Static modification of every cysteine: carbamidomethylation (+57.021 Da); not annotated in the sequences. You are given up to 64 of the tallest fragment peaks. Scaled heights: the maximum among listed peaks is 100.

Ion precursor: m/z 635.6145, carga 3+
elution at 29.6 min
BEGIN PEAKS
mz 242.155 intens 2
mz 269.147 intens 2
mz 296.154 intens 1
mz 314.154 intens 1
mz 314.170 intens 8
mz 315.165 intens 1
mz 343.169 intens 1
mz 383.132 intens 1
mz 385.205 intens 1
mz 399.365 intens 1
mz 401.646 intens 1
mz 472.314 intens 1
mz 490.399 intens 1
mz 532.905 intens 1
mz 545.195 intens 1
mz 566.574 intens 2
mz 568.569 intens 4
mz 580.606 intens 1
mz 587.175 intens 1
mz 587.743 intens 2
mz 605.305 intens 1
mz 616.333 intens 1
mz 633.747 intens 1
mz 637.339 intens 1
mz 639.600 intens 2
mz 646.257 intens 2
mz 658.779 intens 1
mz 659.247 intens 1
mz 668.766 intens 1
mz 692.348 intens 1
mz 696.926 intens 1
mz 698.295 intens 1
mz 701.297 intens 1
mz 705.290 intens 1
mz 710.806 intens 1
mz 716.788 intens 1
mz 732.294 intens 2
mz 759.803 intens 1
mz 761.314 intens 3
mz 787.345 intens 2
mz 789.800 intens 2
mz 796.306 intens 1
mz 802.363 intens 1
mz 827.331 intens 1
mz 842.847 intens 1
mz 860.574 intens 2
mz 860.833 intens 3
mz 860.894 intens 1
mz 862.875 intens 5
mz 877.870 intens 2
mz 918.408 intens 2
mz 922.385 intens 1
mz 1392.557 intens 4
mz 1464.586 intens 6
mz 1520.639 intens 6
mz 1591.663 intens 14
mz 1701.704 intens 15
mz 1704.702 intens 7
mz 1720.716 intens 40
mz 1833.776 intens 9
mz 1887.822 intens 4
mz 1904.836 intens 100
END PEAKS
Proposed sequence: no confident match
Neutral mass: 1903.822 Da

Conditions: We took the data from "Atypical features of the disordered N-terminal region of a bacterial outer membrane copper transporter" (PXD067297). Source organism: Caulobacter vibrioides NA1000. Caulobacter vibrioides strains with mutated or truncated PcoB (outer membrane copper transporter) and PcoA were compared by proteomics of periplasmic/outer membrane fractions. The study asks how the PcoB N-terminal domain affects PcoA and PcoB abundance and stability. Sample details: strain: NA1000; medium: PYE. Cleavage enzyme: trypsin. Data were collected on timsTOF Pro.